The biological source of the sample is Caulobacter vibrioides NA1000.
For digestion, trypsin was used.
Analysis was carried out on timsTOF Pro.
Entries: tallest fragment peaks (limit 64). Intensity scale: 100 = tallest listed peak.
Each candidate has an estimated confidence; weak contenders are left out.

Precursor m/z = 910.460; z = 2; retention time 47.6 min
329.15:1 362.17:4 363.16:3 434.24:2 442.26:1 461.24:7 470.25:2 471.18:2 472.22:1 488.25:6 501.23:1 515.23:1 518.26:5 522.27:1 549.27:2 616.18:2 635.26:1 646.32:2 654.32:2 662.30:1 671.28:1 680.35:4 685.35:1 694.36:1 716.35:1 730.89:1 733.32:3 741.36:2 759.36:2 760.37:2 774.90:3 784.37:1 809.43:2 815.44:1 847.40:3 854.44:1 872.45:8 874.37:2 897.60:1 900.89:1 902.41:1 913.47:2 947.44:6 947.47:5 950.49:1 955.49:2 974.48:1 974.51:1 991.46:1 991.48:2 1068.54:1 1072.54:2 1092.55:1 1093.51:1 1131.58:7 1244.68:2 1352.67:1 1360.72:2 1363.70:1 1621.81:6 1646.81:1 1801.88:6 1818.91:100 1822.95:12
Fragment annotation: 488.25 -> y4 | 991.48 -> y8 | 680.35 -> y12^2 | 1621.81 -> y14 | 362.17 -> b3 | 461.24 -> b4 | 518.26 -> b5 | 716.35 -> b7 | 1072.54 -> b10
Assignment: TPYVGPTINEFLPTDR (confidence 90%)
Molecular formula: C83H126N20O26
Share of listed intensity explained: 14%
Bonds covered: 8 of 15
Neutral mass: 1818.905 Da
Order taken from the database: T1-P2, P6-T7, N9-E10, F11-L12, P13-R16